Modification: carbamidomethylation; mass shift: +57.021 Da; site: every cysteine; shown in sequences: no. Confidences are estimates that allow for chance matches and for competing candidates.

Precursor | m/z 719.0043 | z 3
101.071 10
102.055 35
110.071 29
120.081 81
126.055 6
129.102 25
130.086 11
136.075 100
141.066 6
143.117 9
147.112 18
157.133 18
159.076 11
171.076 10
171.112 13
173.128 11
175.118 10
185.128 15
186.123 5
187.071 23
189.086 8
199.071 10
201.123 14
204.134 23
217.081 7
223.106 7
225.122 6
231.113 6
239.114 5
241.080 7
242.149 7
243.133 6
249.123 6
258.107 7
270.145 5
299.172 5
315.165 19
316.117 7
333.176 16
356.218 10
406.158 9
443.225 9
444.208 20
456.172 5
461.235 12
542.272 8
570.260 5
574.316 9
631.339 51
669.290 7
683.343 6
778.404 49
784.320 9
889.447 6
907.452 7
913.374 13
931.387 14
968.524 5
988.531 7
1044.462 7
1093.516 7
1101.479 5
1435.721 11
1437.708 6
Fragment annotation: 147.112 y1 +K; 204.134 y2 +G; 333.176 y3 +E; 461.235 y4 +Q; 574.316 y5 +L; 631.339 y6 +G; 778.404 y7 +F; 907.452 y8 +E; 1093.516 y10 +GE; 217.081 b2 +ES; 129.102 y1-H2O; 130.086 y1-NH3; 186.123 y2-H2O; 315.165 y3-H2O; 443.225 y4-H2O; 444.208 y4-NH3; 889.447 y8-H2O; 199.071 b2-H2O; 784.320 b7-H2O; 931.387 b8-H2O; 1044.462 b9-H2O; 102.055 a1; 189.086 a2; 143.117 int(LG-CO); 159.076 int(GE-CO); 171.112 int(LG); 187.071 int(GE); 239.114 int(TH); 242.149 int(LQ); 258.107 int(QE); 299.172 int(GLQ); 406.158 int(EEF); 101.071 Q immonium; 110.071 H immonium; 120.081 F immonium; 136.075 Y immonium
Rank 1: ESYPTHSFLGEEFGLQEGK, 0.99
PTMs: none; Monoisotopic mass: 2153.9906 Da; Intensity explained: 75%; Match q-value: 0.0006; Measured neutral mass: 2153.991 Da; Order not fixed by the main ion series: E1-S2, Y3-L9, G10-E11

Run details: Protease for the digest: trypsin. The instrument used was Q Exactive. Fragment peaks have been charge-reduced to 1+ wherever their charge could be determined.